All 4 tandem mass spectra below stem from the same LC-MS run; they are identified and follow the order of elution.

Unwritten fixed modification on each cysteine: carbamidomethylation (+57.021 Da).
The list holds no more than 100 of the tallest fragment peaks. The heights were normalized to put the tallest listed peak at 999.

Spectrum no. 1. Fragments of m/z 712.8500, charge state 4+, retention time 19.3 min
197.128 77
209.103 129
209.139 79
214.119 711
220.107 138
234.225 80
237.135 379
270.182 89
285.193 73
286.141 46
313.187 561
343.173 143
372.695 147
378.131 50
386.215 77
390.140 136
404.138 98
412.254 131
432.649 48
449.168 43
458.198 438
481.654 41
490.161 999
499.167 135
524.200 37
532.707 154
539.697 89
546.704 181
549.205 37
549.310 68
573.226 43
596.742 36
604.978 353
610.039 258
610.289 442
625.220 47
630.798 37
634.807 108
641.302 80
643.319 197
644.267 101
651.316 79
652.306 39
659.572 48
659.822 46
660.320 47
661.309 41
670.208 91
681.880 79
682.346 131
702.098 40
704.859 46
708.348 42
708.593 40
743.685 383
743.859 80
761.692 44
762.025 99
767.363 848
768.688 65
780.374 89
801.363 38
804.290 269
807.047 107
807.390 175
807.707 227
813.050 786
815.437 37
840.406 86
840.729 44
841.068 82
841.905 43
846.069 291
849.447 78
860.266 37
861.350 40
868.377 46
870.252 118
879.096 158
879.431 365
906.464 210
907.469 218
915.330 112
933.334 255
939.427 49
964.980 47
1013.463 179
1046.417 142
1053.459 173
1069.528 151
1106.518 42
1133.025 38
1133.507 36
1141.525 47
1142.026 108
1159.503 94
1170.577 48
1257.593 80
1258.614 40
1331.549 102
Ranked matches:
  (+43.01)-AVVVHAGEDDLGRGGNQASVENGNAGRR, 90%
Mods: carbamylation on the N-terminus
Molecular formula: C113H186N44O43
Calculated monoisotopic mass: 2847.3720 Da
Precursor mass error: -0.4 ppm
Stretches of unproven order: A1-V2, G7-D9, L11-R13, G14-N16, Q17-E21, N22-R28
Matched peaks: 214.119 -> b(2); 285.193 -> a(3); 286.141 -> internal DLG; 313.187 -> b(3); 372.695 -> y(7) 2+; 412.254 -> b(4); 549.310 -> b(5); 604.978 -> y(18) 3+; 634.807 -> y(25) 4+; 643.319 -> y(19) 3+; 659.572 -> y(26) 4+; 659.822 -> y(26) 4+ iso1; 708.348 -> parent-H2O 4+; 708.593 -> parent-NH3 4+; 743.685 -> y(22) 3+; 743.859 -> y(15) 2+; 767.363 -> y(23) 3+; 813.050 -> y(24) 3+; 841.905 -> y(17)-NH3 2+; 846.069 -> y(25) 3+; 879.096 -> y(26) 3+; 879.431 -> y(26) 3+ iso1; 1013.463 -> y(20)-NH3 2+; 1106.518 -> y(22)-NH3 2+; 1141.525 -> y(23)-H2O 2+; 1142.026 -> y(23)-NH3 2+; 1258.614 -> y(12)

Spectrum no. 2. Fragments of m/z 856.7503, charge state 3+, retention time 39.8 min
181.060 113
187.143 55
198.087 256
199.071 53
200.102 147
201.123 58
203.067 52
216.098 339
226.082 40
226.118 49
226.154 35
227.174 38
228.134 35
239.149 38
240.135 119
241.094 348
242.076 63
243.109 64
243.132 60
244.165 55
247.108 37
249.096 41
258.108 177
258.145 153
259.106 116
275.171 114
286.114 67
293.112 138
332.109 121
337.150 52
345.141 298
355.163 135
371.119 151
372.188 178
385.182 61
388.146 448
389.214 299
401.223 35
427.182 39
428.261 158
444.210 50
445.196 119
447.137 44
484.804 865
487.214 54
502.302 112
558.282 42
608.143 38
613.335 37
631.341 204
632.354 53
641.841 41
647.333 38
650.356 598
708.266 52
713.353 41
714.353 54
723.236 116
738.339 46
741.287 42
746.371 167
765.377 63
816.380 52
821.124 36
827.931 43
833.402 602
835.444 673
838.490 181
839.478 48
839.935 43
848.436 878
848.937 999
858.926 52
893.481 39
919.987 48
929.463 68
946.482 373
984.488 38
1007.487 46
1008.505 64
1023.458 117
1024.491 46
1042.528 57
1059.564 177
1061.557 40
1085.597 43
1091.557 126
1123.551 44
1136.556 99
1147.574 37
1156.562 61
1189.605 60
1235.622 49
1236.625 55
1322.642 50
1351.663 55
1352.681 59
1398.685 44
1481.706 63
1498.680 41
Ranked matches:
  (+43.01)-SQEVEDKTKEYELLSDELNQK, 98%
Mods: carbamylation on the N-terminus
Molecular formula: C108H174N28O44
Calculated monoisotopic mass: 2567.2239 Da
Precursor mass error: +2.0 ppm
Stretches of unproven order: S1-Q2, E5-E10, Y11-E12, Q20-K21
Matched peaks: 241.094 -> b(2)-H2O; 242.076 -> b(2)-NH3; 258.145 -> y(2)-NH3; 259.106 -> b(2); 275.171 -> y(2); 332.109 -> internal SDE; 371.119 -> b(3)-NH3; 372.188 -> y(3)-NH3; 388.146 -> b(3); 389.214 -> y(3); 445.196 -> internal LSDE; 487.214 -> b(4); 502.302 -> y(4); 613.335 -> y(5)-H2O; 631.341 -> y(5); 746.371 -> y(6); 816.380 -> y(7)-NH3; 833.402 -> y(7); 929.463 -> y(8)-NH3; 946.482 -> y(8); 1042.528 -> y(9)-NH3; 1059.564 -> y(9); 1351.663 -> y(11)

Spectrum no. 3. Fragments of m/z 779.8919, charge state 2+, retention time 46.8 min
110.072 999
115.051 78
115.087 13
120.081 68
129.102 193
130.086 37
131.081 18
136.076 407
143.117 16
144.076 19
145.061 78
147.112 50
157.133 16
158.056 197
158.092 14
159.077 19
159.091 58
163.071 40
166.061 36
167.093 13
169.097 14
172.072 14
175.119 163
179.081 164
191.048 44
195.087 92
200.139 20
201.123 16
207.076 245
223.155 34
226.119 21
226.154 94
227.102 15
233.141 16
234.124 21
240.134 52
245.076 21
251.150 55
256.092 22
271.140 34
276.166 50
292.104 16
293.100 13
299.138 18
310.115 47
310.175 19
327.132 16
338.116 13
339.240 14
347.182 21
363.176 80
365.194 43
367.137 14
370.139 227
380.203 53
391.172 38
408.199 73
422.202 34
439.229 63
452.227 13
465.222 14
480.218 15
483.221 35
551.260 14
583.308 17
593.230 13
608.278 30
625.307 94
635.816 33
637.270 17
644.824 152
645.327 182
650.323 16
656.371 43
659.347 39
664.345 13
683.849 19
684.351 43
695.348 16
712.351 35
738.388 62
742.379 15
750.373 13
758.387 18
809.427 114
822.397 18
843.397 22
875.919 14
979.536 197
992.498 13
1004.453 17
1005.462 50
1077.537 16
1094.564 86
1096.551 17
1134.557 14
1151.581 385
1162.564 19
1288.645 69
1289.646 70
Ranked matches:
  (+43.01)-NLHGDGIALWYTR, 99%
Mods: carbamylation on the N-terminus
Molecular formula: C70H103N21O20
Calculated monoisotopic mass: 1557.7688 Da
Precursor mass error: +0.3 ppm
Stretches of unproven order: none
Matched peaks: 110.072 -> immonium H; 136.076 -> immonium Y; 158.056 -> b(1); 158.092 -> y(1)-NH3; 159.091 -> immonium W; 167.093 -> internal HG-CO; 175.119 -> y(1); 195.087 -> internal HG; 223.155 -> internal LH-CO; 251.150 -> internal LH; 271.140 -> b(2); 276.166 -> y(2); 310.115 -> internal HGD; 367.137 -> internal HGDG; 380.203 -> a(3); 391.172 -> b(3)-NH3; 408.199 -> b(3); 422.202 -> y(3)-NH3; 439.229 -> y(3); 465.222 -> b(4); 608.278 -> y(4)-NH3; 625.307 -> y(4); 635.816 -> y(11)-H2O 2+; 637.270 -> b(6); 644.824 -> y(11) 2+; 645.327 -> y(11) 2+ iso1; 738.388 -> y(5); 809.427 -> y(6); 979.536 -> y(8); 1077.537 -> y(9)-NH3; 1094.564 -> y(9); 1134.557 -> y(10)-NH3; 1151.581 -> y(10); 1288.645 -> y(11); 1289.646 -> y(11) iso1

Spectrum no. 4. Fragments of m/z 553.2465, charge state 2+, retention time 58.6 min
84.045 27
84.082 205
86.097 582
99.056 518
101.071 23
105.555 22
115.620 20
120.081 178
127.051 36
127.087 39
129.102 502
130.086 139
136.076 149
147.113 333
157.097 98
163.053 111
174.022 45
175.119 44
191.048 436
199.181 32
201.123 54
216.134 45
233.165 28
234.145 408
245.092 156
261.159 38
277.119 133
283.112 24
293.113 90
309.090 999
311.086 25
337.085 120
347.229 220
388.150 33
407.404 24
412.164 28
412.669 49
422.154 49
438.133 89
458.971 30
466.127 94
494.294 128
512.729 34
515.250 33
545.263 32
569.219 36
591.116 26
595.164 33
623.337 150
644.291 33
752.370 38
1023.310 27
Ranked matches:
  (+43.01)-M(+15.99)YEEFLSK, 99%
Mods: carbamylation on the N-terminus and oxidation on M1
Molecular formula: C49H72N10O17S
Calculated monoisotopic mass: 1104.4798 Da
Precursor mass error: -1.2 ppm
Stretches of unproven order: Y2-E3
Matched peaks: 84.045 -> immonium E-H2O; 84.082 -> immonium K-NH3; 86.097 -> immonium L/I; 120.081 -> immonium F; 129.102 -> y(1)-H2O; 130.086 -> y(1)-NH3; 136.076 -> immonium Y; 147.113 -> y(1); 163.053 -> a(1); 191.048 -> b(1); 201.123 -> internal LS; 216.134 -> y(2)-H2O; 233.165 -> internal FL-CO; 234.145 -> y(2); 261.159 -> internal FL; 277.119 -> internal EF; 293.113 -> internal YE; 347.229 -> y(3); 422.154 -> internal YEE; 494.294 -> y(4); 623.337 -> y(5)

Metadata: Origin (species): Homo sapiens. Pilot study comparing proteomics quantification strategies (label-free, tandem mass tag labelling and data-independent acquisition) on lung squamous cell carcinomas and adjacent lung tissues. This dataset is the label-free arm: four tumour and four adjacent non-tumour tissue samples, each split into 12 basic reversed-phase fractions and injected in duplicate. Experimental condition: material: lung tissue; clinical group: lung squamous cell carcinoma tumor; method: label-free LC-MS/MS, Q Exactive, basic reversed-phase fractionation; fraction: bRPLC fraction 03. The proteins were cleaved with trypsin. Ions fragmented via HCD.